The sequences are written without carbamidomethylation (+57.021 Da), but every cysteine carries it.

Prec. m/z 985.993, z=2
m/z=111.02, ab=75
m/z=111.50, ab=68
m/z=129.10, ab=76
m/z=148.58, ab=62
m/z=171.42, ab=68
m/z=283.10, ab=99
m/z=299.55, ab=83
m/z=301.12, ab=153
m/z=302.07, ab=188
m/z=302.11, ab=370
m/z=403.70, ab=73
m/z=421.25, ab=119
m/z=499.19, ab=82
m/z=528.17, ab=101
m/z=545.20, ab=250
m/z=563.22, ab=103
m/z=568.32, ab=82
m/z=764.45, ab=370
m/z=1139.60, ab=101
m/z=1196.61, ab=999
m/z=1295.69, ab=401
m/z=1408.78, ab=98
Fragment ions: 1196.61 y10, 1295.69 y11, 764.45 y6, 545.20 b5-H2O, 301.12 b3, 421.25 y3, 563.22 b5, 1139.60 y9, 283.10 b3-H2O, 1408.78 y12, 568.32 y4
Sequence: EGNFDLVGNNFPVFFVR
How sure: confident
Could also be: none
PTMs: none; Calculated monoisotopic mass: 1969.9686 Da; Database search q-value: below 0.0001

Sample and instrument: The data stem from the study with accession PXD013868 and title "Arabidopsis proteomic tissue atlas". This sample is of Arabidopsis thaliana origin. Sample details: strain: Columbia-0; genotype: wild type. Protease: trypsin. Precursors were fragmented using HCD; instrument: Q Exactive HF.